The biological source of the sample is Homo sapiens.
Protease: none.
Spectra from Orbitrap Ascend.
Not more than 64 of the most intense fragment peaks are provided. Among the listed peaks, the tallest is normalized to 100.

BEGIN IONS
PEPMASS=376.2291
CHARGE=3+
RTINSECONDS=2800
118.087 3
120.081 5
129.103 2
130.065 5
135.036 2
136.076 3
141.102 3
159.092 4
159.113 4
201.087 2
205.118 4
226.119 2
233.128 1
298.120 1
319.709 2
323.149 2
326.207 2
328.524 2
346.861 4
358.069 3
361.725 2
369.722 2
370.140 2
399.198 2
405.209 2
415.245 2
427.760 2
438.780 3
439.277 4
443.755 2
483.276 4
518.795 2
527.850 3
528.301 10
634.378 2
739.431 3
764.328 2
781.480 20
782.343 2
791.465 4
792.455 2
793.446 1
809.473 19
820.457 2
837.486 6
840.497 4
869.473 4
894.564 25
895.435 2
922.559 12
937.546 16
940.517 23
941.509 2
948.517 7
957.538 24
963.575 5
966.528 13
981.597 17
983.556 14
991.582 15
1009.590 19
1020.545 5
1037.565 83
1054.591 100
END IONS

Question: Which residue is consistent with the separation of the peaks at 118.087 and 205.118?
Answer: With a residue mass of 87.032, serine (S) matches the gap of 87.031.

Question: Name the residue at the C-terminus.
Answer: Valine (V)

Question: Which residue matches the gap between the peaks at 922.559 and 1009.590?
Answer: Delta = 87.031; match: serine (S) (residue mass 87.032).

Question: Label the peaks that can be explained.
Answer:
118.087,y1 +V
205.118,y2 +S
226.119,b2 +QP
326.207,b5(2+) +RRI
369.722,b6(2+) +S
809.473,b7 +A
922.559,b8 +I
1009.590,b9 +S
634.378,b5-NH3
791.465,b7-H2O
792.455,b7-NH3
991.582,b9-H2O
781.480,a7
894.564,a8
981.597,a9

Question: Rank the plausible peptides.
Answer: QPRRISAISV - very high, 99%

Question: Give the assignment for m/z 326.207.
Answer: m/z 326.207 is assigned as b5(2+), that is, the first 5 residues (QPRRI), charge 2+.

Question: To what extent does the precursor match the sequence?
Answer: The m/z should be 376.2279 in theory, so the error is +3.2 ppm.

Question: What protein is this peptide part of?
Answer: ATP-dependent DNA/RNA helicase DHX36 (DHX36, Q9H2U1), residues 263 to 272; the same sequence is also encoded elsewhere (other genes: 1).

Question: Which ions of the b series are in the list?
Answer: b2, b5, b6, b7, b8 and b9.